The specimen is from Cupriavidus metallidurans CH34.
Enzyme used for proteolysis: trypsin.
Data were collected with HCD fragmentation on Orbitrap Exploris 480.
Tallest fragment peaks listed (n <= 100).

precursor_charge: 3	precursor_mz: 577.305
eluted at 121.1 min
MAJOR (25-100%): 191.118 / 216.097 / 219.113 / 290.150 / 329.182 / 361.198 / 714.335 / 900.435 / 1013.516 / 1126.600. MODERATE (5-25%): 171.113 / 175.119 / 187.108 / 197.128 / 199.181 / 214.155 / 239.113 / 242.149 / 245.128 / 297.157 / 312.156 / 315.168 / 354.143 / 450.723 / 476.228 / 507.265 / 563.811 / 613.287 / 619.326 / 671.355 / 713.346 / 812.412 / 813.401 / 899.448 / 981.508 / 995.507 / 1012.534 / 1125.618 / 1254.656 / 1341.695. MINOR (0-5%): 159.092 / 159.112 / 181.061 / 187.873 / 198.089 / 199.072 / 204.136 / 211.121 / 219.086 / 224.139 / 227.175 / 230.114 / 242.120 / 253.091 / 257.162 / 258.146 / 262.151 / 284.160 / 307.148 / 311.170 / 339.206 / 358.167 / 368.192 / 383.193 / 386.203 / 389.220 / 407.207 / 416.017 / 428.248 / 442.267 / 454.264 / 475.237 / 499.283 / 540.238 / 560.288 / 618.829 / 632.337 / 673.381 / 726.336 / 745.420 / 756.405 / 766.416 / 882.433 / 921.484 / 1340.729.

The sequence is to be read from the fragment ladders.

The precursor at m/z 577.305, charge 3+, has a neutral mass of 1728.893 Da.

y ladder as read from the C-terminus, with water plus a proton (19.018) as the base:
y1 175.119: +156.101 = R
y2 361.198: +186.079 = W
y3 476.228: +115.030 = a gap consistent with D
y4 613.287: +137.059 = H
y5 714.335: +101.048 = T
y6 813.401: +99.066 = V
y7 900.435: +87.034 = S
y8 1013.516: +113.081 = L/I
y9 1126.600: +113.084 = L/I
y10 1254.656: +128.056 = Q
y11 1341.695: +87.039 = S
Subtract the last y ion from the whole peptide (MH+): 388.21 = a stretch of undetermined residues

b series | from N-terminus | start H+ (1.007):
b2 219.113: +218.106 = a gap that could be A + F
b3 290.150: +71.037 = A
b4 389.220: +99.070 = V

Reading, N- to C-terminus: [218.106]AVSQLLSVTH[115.030]WR (unresolved stretches are given as masses). L is written for L/I.

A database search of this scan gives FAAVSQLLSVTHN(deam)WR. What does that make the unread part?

- FA: calculated 218.106, observed 218.106
- N(deam): calculated 115.027, observed 115.030
Total: 1728.895 Da calculated, 1728.893 Da from the precursor.

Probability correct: 0.99
Fragment matches: 219.113 is b(2), 191.118 is a(2), 900.435 is y(7), 361.198 is y(2), 216.097 is int. SQ, 1013.516 is y(8), 290.150 is b(3), 714.335 is y(5), 329.182 is int. SQL, 1126.600 is y(9), 813.401 is y(6), 613.287 is y(4), 171.113 is int. AV, 175.119 is y(1), 242.149 is int. QL, 563.811 is y(9)(2+), 1341.695 is y(11), 671.355 is y(11)(2+), 476.228 is y(3), 450.723 is y(7)(2+), 315.168 is int. VSQ, 297.157 is int. VSQ-H2O, 507.265 is y(8)(2+), 214.155 is int. QL-CO, 619.326 is b(12)-NH3(2+), 995.507 is y(8)-H2O, 187.108 is int. VS, 199.181 is int. LL-CO, 239.113 is int. TH, 354.143 is int. THN(deam), 1254.656 is y(10), 311.170 is int. SQL-H2O, 258.146 is int. AVS, 618.829 is b(12)-H2O(2+), 882.433 is y(7)-H2O, 262.151 is a(3), 756.405 is y(13)(2+), 389.220 is b(4), 159.092 is imm W, 442.267 is int. SQLL, 159.112 is int. VS-CO, 407.207 is y(6)(2+), 227.175 is int. LL, 386.203 is int. AVSQ, 307.148 is y(4)(2+), 198.089 is int. SQ-H2O, 211.121 is int. TH-CO